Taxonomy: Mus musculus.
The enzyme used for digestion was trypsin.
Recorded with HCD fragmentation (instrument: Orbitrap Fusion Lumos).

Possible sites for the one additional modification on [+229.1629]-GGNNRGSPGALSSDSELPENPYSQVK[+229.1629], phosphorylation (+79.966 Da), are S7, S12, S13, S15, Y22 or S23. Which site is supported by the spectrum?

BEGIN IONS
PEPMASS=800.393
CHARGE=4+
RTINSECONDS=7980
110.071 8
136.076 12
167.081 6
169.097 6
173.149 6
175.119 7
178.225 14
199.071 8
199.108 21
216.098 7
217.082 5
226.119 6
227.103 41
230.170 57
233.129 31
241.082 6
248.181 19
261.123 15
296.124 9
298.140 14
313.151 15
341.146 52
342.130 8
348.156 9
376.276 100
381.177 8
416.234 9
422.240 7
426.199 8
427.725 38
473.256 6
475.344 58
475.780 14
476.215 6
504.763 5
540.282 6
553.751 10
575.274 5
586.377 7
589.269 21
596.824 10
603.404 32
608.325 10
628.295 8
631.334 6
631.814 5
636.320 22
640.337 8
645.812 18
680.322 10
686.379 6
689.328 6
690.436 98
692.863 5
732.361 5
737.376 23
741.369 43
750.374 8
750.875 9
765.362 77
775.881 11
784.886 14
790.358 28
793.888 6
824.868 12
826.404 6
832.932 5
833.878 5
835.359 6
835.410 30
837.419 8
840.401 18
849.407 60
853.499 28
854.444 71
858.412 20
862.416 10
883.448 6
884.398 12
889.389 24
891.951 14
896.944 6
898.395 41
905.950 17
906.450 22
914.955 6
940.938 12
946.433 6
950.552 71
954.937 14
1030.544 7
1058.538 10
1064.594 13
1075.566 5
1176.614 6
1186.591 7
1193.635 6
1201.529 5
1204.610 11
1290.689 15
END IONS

The site that agrees with b9++ at 553.751, b10++ at 589.269 and b11++ at 645.812 is S7 and not S12. S7 fits b9++ at 553.751, b10++ at 589.269 and b11++ at 645.812; the alternative, S13, fails to. The fragment evidence, b10++ at 589.269, b11++ at 645.812 and b14++ at 790.358, agrees with S7 but not with S15. Result: site S7, [+229.1629]-GGNNRGS[+79.9663]PGALSSDSELPENPYSQVK[+229.1629].

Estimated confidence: high, 99%
Assigned peaks: immonium Y = 136.076, int(SE-H2O) = 199.071, int(PE-CO) = 199.108, int(SQ) = 216.098, int(SE) = 217.082, int(PGA) = 226.119, int(PE) = 227.103, intact tag = 230.170, int(PY-CO) = 233.129, int(PY) = 261.123, int(PEN) = 341.146, int(PYS) = 348.156, y1+ = 376.276, b7-H3PO4++ = 427.725, y2+ = 475.344, y6++ = 475.780, int(PYSQ) = 476.215, b9-H3PO4++ = 504.763, b10-H3PO4++ = 540.282, b9++ = 553.751, y3-NH3+ = 586.377, b10++ = 589.269, b11-H3PO4++ = 596.824, y3+ = 603.404, b12-H3PO4++ = 640.337, b11++ = 645.812, b12-H2O++ = 680.322, b12++ = 689.328, y4+ = 690.436, b14-H3PO4++ = 741.369, b15-H3PO4++ = 784.886, b14++ = 790.358, b15-H2O++ = 824.868, b15++ = 833.878, b16-H3PO4++ = 849.407, y5+ = 853.499, b7-H3PO4+ = 854.444, b16-H2O++ = 889.389, b16++ = 898.395, b17-H3PO4++ = 905.950, b17-H3PO4++ M+1 = 906.450, y6+ = 950.552, b17++ = 954.937, y7+ = 1064.594, y8-NH3+ = 1176.614, y8+ = 1193.635, y9+ = 1290.689